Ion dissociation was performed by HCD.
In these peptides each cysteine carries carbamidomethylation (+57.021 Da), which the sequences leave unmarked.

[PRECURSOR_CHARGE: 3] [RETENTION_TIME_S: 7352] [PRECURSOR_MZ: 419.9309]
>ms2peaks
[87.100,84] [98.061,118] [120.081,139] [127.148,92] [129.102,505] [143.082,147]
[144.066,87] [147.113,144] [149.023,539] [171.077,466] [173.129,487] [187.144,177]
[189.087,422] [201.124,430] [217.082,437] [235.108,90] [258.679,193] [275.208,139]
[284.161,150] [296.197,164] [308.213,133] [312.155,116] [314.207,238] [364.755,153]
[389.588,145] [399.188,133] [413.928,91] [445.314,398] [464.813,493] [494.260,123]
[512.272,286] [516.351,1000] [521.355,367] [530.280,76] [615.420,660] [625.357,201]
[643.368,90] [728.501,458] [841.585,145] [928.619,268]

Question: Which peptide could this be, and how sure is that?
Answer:
- N(+0.98)TISLLVAGLKK - 99%

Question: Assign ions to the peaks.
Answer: 129.102 [y1-H2O], 147.113 [y1], 173.129 [internal IS-CO], 189.087 [a2], 201.124 [internal IS], 217.082 [b2], 258.679 [y5++], 275.208 [y2], 296.197 [internal ISL-H2O], 308.213 [y6++], 312.155 [b3-H2O], 314.207 [internal ISL], 364.755 [y7++], 399.188 [b4-H2O], 413.928 [p-H2O+++], 445.314 [y4], 464.813 [y9++], 512.272 [b5-H2O], 516.351 [y5], 521.355 [y10++], 530.280 [b5], 615.420 [y6], 625.357 [b6-H2O], 643.368 [b6], 728.501 [y7], 841.585 [y8], 928.619 [y9]

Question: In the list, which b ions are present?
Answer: b2, b5 and b6.

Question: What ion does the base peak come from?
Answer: m/z 516.351 corresponds to y5, i.e. the last 5 residues (AGLKK), charge 1+.

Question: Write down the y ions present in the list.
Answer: y1, y2, y4, y5, y6, y7, y8, y9 and y10.